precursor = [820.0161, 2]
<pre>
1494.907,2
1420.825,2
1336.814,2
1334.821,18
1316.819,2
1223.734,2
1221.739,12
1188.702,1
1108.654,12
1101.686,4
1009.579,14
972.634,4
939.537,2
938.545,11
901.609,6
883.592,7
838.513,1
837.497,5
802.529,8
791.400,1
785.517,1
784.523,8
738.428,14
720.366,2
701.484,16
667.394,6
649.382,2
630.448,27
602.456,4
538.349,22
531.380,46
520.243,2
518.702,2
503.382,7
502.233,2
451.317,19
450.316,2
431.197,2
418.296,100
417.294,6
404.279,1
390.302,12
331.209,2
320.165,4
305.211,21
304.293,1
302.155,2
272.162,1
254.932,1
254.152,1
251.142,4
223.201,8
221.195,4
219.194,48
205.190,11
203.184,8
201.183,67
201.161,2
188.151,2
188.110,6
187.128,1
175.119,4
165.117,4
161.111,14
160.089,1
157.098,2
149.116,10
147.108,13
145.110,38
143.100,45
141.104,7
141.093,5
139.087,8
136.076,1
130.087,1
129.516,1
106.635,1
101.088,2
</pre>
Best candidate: [+304.2054]-LLIGLSATDK[+304.2054]
Assignment confidence: 0.50
Other possibilities: [+304.2054]-LLIGLSTADK[+304.2054] (prob. 0.25)
Two adjacent residues could be the other way round.
Precursor neutral mass: 1638.018 Da
Fragment annotation (best match):
254.152 → int. LSA-H2O
272.162 → int. LSA
305.211 → whole tag
390.302 → a1
418.296 → b1
451.317 → y1
503.382 → a2
531.380 → b2
649.382 → y3-H2O
667.394 → y3
701.484 → b4
738.428 → y4
883.592 → b6-H2O
901.609 → b6
938.545 → y6
972.634 → b7
1108.654 → y8
1188.702 → b9
1221.739 → y9

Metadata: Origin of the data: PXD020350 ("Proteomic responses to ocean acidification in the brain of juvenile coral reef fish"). The origin of the sample is Acanthochromis polyacanthus. The peptides come from proteins digested with trypsin. Which instrument? Q Exactive HF.